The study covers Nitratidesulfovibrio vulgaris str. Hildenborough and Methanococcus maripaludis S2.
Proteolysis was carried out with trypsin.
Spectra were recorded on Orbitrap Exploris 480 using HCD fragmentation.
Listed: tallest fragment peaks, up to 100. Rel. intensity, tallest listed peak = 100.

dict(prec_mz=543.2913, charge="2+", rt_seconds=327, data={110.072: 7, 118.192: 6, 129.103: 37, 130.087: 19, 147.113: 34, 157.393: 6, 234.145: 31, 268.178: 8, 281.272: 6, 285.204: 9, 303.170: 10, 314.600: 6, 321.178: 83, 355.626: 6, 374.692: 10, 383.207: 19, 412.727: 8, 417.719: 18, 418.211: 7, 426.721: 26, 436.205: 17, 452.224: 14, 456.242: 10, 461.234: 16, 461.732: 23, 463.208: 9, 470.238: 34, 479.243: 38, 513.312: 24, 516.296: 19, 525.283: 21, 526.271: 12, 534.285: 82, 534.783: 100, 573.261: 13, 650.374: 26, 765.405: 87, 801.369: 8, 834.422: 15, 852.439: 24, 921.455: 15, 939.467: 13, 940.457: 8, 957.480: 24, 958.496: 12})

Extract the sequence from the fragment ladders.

In neutral form, the 2+ precursor at m/z 543.2913 has a mass of 1084.568 Da.

y series, reading in from the C-terminus, initial value water plus a proton (19.018):
y1 147.113: +128.095 = K
y2 234.145: +87.032 = S
y3 321.178: +87.033 = S
y4 436.205: +115.027 = D
y5 573.261: +137.056 = H
y7 801.369: +228.108 = a gap that fits D + L/I, or E + V, or M + P (order open)
y8 957.480: +156.111 = R
Mass difference, last y ion to MH+: 128.10 = K

In the b series, reading runs from the N-terminus and begins at a proton (1.007):
b2 285.204: +284.197 = a gap that fits K + R (order open)
b4 513.312: +228.108 = a gap that fits D + L/I, or E + V, or M + P (order open)
b5 650.374: +137.062 = H
b6 765.405: +115.031 = D
b7 852.439: +87.034 = S
b8 939.467: +87.028 = S
What is left from the last b ion to MH+ less water: 128.10 = K

Partial sequence: KR{228.108}HDSSK.

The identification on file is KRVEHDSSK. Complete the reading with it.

228.108 = VE (calculated 228.111)
Whole peptide: calculated 1084.563 Da, measured 1084.568.

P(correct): 0.99
Annotation:
- 110.072: imm. H
- 129.103: y1-H2O
- 130.087: y1-NH3
- 147.113: y1
- 234.145: y2
- 268.178: b2-NH3
- 285.204: b2
- 303.170: y3-H2O
- 321.178: y3
- 374.692: b6-NH3++
- 383.207: b6++
- 417.719: b7-H2O++
- 418.211: b7-NH3++
- 426.721: b7++
- 436.205: y4
- 461.234: b8-H2O++
- 470.238: b8++
- 479.243: y8++
- 513.312: b4
- 534.285: precursor-H2O++
- 534.783: precursor-NH3++
- 573.261: y5
- 650.374: b5
- 765.405: b6
- 801.369: y7
- 834.422: b7-H2O
- 852.439: b7
- 921.455: b8-H2O
- 939.467: b8
- 940.457: y8-NH3
- 957.480: y8